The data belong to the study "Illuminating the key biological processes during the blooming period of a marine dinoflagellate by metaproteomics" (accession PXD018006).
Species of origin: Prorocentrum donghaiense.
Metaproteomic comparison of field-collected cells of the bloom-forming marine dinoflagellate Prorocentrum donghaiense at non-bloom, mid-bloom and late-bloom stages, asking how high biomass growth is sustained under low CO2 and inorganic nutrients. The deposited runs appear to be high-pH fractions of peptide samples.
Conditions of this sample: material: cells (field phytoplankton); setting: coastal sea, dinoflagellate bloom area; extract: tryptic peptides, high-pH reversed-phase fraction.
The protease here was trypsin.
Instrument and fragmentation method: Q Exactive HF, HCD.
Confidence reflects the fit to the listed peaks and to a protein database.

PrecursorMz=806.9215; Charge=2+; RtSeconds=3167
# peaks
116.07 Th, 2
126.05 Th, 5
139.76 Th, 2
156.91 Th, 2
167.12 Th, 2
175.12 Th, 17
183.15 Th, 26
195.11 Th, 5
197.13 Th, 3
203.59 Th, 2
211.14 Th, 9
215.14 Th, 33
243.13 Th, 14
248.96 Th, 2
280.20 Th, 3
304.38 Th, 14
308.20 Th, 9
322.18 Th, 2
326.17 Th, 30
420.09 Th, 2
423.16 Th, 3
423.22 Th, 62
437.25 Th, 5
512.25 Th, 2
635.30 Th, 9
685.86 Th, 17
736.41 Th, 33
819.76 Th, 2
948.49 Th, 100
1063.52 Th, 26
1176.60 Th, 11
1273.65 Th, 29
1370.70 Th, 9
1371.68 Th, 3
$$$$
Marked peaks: 175.12 [y1], 437.25 [y3], 736.41 [y5], 948.49 [y7], 1273.65 [y10], 1370.70 [y11], 685.86 [y11 2+], 243.13 [b2], 1063.52 [b9], 1176.60 [b10], 322.18 [b3-H2O], 215.14 [a2], 167.12 [int PP-CO], 183.15 [int LP-CO], 195.11 [int PP], 211.14 [int LP], 308.20 [int LPP], 326.17 [int PLD], 423.22 [int PPLD], 512.25 [int PDWL]
Shortlist:
1. ELPPLDPDWLYVR (prob. 0.99)
PTMs: none | Elemental formula: C77H113N17O21 | Mass error: -0.8 ppm | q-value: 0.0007 | Neutral mass: 1611.828 Da